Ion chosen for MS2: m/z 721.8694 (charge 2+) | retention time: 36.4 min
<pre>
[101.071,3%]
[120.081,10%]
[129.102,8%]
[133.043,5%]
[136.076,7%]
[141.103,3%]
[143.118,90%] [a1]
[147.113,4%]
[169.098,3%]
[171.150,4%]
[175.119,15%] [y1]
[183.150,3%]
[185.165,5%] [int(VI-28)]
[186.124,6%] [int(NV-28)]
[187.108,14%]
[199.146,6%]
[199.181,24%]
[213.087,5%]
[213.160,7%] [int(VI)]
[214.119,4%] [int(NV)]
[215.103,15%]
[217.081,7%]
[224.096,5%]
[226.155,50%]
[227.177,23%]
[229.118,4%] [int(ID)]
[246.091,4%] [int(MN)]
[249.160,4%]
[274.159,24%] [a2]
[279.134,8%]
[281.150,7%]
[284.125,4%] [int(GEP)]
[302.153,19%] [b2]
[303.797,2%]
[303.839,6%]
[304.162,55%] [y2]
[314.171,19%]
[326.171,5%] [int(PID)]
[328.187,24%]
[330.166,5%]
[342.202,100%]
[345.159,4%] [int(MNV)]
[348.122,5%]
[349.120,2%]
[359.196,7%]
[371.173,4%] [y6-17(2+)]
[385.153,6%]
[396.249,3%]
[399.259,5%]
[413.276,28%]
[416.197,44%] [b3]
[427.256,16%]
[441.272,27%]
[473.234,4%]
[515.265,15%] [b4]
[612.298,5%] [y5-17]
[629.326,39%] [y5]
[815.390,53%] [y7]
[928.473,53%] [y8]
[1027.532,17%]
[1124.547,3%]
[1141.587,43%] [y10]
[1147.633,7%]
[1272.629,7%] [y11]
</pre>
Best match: [+57.0215]-IMNVIGEPIDER
Confidence: 0.85
Modified residues: carbamidomethylation on the N-terminus
Formula: C61H103N17O21S
Calculated monoisotopic mass: 1441.7235 Da
Share of listed intensity explained: 50%
Backbone bonds with an ion: 8 of 11
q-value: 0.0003
Protein: ATP synthase F(1) complex catalytic subunit beta, mitochondrial (Atp5f1b, P56480)
Residues: 144-155
Taxon: Mus musculus

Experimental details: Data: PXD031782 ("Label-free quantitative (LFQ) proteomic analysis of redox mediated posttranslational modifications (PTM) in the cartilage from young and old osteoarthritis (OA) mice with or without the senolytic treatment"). This one is from Mus musculus. The protease here was trypsin. The mass spectrometer was Q Exactive HF.